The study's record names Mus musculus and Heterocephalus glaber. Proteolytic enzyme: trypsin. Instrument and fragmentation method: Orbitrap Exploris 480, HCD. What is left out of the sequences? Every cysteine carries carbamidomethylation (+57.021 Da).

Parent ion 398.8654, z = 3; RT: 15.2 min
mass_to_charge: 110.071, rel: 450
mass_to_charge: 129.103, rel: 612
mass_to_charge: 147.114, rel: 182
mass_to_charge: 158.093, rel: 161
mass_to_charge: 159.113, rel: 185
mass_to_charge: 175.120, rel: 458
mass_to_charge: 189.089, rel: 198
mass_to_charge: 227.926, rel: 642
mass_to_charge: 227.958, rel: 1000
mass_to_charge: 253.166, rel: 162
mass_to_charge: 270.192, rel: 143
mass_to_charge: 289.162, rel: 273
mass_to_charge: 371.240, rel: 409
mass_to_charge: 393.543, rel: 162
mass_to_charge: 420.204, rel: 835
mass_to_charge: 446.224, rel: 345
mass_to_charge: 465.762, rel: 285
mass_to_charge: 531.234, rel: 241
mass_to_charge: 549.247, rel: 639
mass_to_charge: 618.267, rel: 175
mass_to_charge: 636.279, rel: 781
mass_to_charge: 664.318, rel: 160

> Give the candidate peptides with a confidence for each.
TKSEISEMNR
Confidence: near certain

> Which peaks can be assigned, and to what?
175.120 = y(1) +R, 289.162 = y(2) +N, 420.204 = y(3) +M, 549.247 = y(4) +E, 636.279 = y(5) +S, 446.224 = b(4), 158.093 = y(1)-NH3, 531.234 = y(4)-H2O, 618.267 = y(5)-H2O